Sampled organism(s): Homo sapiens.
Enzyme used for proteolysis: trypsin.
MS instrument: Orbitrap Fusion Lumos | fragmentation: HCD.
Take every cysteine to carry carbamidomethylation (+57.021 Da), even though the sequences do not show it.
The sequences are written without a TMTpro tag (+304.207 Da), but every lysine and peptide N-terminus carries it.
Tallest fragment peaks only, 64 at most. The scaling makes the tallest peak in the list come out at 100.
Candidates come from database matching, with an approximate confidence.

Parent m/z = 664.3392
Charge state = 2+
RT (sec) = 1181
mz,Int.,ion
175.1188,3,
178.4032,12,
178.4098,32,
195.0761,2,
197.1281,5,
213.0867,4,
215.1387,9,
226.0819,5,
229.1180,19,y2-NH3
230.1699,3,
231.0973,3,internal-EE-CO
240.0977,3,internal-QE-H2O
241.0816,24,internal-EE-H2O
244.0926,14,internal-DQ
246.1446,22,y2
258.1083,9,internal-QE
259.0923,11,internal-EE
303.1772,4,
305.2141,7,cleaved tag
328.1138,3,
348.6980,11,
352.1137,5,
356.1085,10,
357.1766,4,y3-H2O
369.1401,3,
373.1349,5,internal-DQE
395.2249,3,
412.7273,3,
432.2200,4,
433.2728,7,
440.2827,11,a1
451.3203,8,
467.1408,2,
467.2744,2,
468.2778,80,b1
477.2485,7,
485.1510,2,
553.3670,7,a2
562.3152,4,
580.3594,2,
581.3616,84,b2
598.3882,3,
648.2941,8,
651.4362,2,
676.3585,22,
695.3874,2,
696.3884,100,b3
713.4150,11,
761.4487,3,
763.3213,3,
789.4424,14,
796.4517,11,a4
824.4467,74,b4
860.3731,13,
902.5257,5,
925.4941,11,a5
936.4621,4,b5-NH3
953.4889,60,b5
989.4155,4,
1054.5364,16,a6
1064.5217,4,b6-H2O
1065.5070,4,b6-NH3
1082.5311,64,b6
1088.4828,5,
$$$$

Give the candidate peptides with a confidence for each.
* YIDQEELN - 0.99